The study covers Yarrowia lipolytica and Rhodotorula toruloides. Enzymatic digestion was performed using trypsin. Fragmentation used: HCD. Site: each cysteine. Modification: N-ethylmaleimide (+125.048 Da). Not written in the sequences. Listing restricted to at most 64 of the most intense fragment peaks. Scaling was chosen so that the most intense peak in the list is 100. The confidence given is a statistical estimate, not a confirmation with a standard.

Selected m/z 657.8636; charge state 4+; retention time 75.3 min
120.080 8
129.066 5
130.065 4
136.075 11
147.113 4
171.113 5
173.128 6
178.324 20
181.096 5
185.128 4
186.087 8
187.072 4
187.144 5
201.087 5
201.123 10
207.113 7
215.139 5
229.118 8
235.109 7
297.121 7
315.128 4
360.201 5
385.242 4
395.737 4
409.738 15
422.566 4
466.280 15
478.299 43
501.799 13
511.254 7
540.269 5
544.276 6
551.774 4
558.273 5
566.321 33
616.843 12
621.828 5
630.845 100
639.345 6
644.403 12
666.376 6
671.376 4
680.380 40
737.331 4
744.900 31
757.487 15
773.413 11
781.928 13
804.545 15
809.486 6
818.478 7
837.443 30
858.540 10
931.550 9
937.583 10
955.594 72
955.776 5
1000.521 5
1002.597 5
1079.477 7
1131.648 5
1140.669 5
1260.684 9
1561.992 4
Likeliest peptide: VRHPTQVLAEEVEGQPTLAELLAK
P(correct): 0.99
Chemical formula: C116H194N32O37 | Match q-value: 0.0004 | Source protein: BY PROTMAP: gi|472583735|gb|EMS21359.1| ARID/BRIGHT DNA-binding domain containing protein [Rhodosporidium toruloides NP11] gi|647403768|emb|CDR49834.1| RHTO0S39e00232g1_1 [Rhodosporidium toruloides] (FGENESH: predicted gene_4.135, A0A0K3CC71) | Protein positions: 618-641 | Taxon: Rhodotorula toruloides
Ion assignments:
120.080 b2-NH3++
147.113 y1
185.128 internal LA
187.072 internal EG
187.144 internal TL-CO
201.087 internal AE
201.123 y2-NH3
215.139 internal TL
229.118 internal EV
360.201 b6++
409.738 b7++
466.280 b8++
478.299 y9++
501.799 b9++
566.321 b10++
621.828 b11-H2O++
630.845 b11++
644.403 y6
671.376 b12-H2O++
680.380 b12++
744.900 b13++
757.487 y7
773.413 b14++
818.478 b7
837.443 b15++
858.540 y8
931.550 b8
937.583 y9-H2O
955.594 y9
1002.597 b9
1131.648 b10
1140.669 y11
1260.684 b11